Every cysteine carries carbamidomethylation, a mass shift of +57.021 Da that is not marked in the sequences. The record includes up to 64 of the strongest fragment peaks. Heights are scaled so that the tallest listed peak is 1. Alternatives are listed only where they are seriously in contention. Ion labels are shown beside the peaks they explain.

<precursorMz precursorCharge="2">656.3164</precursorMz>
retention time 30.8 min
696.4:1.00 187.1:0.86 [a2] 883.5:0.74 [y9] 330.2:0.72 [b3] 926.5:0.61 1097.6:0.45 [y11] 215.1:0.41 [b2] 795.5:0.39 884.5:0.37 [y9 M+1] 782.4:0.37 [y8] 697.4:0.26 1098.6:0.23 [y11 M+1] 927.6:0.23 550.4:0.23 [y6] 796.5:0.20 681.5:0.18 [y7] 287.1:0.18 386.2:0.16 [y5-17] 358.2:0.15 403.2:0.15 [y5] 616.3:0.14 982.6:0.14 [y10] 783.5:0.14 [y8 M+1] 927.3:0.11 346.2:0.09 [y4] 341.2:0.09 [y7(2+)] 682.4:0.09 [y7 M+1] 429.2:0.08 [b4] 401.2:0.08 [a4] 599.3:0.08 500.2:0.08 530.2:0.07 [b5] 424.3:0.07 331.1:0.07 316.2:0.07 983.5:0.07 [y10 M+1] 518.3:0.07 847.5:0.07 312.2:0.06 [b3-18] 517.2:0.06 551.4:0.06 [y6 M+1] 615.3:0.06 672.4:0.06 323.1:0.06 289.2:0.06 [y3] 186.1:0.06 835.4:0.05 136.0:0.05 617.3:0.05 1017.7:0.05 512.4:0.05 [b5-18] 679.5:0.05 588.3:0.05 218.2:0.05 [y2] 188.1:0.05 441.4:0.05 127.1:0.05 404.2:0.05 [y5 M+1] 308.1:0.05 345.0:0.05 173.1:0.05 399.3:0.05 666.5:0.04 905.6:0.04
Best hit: DVDVTTMFGGAAK (prob. 0.99)
Modifications: none
Theoretical neutral mass: 1310.6177 Da
Mass error: +0.5 ppm
Matched intensity: 56%
Backbone bonds with an ion: 10 of 12
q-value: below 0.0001
Order not fixed by the main ion series: D1-V2, A12-K13

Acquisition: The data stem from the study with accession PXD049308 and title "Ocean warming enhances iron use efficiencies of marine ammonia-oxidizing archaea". The origin of the sample is Nitrosopumilus maritimus SCM1. Conditions of this sample: strain: SCM1; material: whole cells; medium: trace metal clean medium with 1 mM ammonia. Enzyme used for proteolysis: trypsin. Analysis was carried out on Orbitrap Fusion. The fragment scans are low resolution (about ±0.5 m/z).